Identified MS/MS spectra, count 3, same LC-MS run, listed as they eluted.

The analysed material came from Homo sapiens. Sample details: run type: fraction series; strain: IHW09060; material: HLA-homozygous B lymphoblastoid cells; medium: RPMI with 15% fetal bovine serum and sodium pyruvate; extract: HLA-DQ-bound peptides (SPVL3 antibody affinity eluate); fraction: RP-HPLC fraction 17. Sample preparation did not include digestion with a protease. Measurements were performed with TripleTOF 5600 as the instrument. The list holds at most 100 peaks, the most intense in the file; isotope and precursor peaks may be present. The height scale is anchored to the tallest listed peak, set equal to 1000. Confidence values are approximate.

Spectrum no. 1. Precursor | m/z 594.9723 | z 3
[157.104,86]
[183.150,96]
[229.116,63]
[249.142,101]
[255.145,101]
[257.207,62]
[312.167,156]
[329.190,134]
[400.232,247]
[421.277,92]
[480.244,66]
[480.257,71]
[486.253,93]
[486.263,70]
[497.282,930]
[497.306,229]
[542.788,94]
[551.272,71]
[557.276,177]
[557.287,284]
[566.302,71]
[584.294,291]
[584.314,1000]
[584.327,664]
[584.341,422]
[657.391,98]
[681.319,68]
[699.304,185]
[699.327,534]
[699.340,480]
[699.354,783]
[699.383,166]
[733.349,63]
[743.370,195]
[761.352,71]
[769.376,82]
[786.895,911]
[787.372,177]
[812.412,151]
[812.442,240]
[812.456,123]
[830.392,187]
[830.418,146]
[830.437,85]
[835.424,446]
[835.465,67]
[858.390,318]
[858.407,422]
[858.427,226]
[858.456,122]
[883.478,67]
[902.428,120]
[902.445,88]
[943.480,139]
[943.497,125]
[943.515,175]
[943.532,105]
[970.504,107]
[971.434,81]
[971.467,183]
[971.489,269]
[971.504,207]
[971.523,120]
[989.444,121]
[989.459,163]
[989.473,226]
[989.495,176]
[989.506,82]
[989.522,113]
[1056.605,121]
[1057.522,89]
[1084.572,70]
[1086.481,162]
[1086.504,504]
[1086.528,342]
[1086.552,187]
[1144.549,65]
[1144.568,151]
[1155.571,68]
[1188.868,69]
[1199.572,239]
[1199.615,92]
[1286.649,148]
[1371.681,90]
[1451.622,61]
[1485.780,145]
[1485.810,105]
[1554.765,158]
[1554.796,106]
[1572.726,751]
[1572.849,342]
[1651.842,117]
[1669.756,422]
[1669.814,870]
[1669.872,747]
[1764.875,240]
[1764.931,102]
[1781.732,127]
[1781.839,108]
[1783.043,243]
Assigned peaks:
329.19  y3
400.23  y4
497.28  y5
249.14  y5^2
584.31  y6
699.34  y7
812.41  y8
883.48  y9
970.50  y10
1057.52  y11
1144.57  y12
1371.68  y14
1485.78  y15
743.37  y15^2
1572.73  y16
786.90  y16^2
1669.81  y17
835.42  y17^2
557.28  y17^3
971.49  b10
486.25  b10^2
1084.57  b11
542.79  b11^2
1199.62  b12
1286.65  b13
255.15  y2-NH3
312.17  y3-NH3
480.26  y5-NH3
566.30  y6-H2O
681.32  y7-H2O
1554.77  y16-H2O
1651.84  y17-H2O
183.15  a2
943.50  a10
Ranking:
* LPSNARSSSALDSPAGPR - 99%
Modified residues: none; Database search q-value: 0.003; Order not fixed by the main ion series: A5-R6, G16-R18

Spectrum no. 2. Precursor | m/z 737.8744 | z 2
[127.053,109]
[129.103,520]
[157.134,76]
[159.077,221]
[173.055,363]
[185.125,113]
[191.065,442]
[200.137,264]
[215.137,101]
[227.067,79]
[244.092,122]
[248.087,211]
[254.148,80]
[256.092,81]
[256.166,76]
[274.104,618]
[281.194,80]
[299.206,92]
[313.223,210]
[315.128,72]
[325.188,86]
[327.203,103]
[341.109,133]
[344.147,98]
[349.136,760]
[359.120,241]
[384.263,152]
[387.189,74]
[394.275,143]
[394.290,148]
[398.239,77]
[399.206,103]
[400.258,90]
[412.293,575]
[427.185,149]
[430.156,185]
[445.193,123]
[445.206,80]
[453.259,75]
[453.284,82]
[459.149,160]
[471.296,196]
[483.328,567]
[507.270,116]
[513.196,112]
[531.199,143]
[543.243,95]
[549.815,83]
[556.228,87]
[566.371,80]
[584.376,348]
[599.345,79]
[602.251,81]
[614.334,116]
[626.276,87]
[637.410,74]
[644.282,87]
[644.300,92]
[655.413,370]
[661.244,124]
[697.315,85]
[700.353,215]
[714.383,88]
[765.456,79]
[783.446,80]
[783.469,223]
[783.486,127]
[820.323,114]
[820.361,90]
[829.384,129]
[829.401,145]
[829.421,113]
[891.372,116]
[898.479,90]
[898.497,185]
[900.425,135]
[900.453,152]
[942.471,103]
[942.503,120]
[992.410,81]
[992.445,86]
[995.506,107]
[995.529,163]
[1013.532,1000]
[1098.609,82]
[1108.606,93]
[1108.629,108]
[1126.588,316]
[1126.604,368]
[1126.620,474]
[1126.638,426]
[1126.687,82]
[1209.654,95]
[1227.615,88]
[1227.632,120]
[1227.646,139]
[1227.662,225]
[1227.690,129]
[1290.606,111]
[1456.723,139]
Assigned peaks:
191.07  y2
248.09  y3
349.14  y4
820.32  y8
891.37  y9
992.41  y10
1290.61  y13
185.13  b2
313.22  b3
412.29  b4
483.33  b5
584.38  b6
655.41  b7
783.47  b8
898.50  b9
1013.53  b10
507.27  b10^2
1126.60  b11
1227.66  b12
614.33  b12^2
700.35  b14^2
173.06  y2-H2O
394.28  b4-H2O
566.37  b6-H2O
637.41  b7-H2O
765.46  b8-H2O
995.51  b10-H2O
1108.61  b11-H2O
1209.65  b12-H2O
157.13  a2
1098.61  a11
159.08  internal-TG
200.14  internal-AK
215.14  internal-IT
244.09  internal-QD
256.09  internal-TGD-H2O
274.10  internal-TGD
299.21  internal-AKV
315.13  internal-AQD
344.15  internal-DDI
359.12  internal-QDD
387.19  internal-DITG
400.26  internal-KVAT
430.16  internal-AQDD
445.19  internal-DDIT
Ranking:
* IAKVATAQDDITGDG - 99%
Modified residues: none; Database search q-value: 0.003; Order not fixed by the main ion series: I1-A2

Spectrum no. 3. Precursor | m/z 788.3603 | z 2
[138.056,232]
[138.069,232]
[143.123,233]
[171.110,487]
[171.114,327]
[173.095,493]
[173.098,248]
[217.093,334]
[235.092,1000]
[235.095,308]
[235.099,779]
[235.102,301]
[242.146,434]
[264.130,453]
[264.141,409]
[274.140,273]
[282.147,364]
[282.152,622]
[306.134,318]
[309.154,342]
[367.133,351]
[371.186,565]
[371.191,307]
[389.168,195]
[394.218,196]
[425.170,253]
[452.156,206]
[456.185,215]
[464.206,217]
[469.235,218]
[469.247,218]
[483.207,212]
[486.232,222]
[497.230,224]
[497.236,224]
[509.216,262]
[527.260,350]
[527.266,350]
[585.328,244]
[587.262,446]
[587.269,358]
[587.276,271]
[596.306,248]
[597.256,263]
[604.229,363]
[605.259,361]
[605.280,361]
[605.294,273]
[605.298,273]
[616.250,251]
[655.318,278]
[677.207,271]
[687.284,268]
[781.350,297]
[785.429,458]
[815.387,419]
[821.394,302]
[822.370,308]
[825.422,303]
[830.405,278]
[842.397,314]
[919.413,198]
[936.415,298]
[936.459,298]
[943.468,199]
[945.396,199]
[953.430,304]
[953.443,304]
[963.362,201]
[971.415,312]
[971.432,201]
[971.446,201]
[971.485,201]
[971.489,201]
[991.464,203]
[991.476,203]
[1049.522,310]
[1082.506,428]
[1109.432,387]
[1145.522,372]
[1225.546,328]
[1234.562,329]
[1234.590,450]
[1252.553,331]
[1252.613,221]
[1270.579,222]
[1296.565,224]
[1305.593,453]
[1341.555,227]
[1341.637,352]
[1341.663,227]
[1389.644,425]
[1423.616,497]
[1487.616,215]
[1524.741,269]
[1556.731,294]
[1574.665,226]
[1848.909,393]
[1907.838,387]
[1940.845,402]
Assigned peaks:
235.09  y2
306.13  y3
605.28  y6
963.36  y9
171.11  b2
242.15  b3
842.40  b9
971.45  b10
1270.58  b13
1341.64  b14
389.17  y4-H2O
587.27  y6-H2O
945.40  y9-H2O
1145.52  y11-H2O
497.24  b6-NH3
596.31  b7-NH3
953.43  b10-H2O
1252.55  b13-H2O
143.12  a2
Ranking:
* GLANGTVNDEPTTATD - 90%
Modified residues: none; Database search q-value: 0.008; Order not fixed by the main ion series: G1-L2, N4-V7, N8-D9, P11-T13, T15-D16